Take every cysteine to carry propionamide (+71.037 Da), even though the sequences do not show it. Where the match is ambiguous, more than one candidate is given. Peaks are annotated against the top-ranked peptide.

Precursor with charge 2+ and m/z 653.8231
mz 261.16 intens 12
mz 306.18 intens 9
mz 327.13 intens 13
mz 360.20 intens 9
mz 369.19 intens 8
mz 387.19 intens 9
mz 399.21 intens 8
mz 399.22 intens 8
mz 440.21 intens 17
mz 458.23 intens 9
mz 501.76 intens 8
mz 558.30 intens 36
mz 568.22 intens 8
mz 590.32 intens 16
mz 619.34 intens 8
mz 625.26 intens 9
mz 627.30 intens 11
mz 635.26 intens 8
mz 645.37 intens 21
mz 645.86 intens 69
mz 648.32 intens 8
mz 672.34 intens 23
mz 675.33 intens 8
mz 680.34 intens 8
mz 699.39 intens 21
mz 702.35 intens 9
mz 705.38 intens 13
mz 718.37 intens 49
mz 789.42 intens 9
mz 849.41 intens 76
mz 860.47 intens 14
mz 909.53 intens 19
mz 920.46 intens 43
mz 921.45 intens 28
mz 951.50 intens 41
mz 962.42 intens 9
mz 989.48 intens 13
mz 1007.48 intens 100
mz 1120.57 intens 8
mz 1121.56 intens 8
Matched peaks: y2 261.16 | b4 387.19 | b5-H2O 440.21 | b5 458.23 | y5 590.32 | y6 718.37 | y7 849.41 | y8 920.46 | y9-H2O 989.48 | y9 1007.48 | y10 1120.57
First choice: ADISAMQDTINK
Reliability: 0.99
Formula: C53H91N15O21S
Monoisotopic mass: 1305.6235 Da
Precursor mass error: +6.3 ppm
Backbone bonds with an ion: 7 of 11
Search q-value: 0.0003
Protein match: Neurofilament light polypeptide (NEFL, P07196)
Protein positions: 342-353
Specificity: one end was not made by the enzyme
Stretches of unproven order: A1-D2, D8-I10, N11-K12

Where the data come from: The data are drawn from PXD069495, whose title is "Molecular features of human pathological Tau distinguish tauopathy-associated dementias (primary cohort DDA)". The sample analysed here came from Homo sapiens. Sample conditions: material: cerebral cortex; clinical group: Alzheimer disease; extract: sarkosyl-insoluble fraction. Cleavage enzyme: trypsin. Data acquired on timsTOF Pro.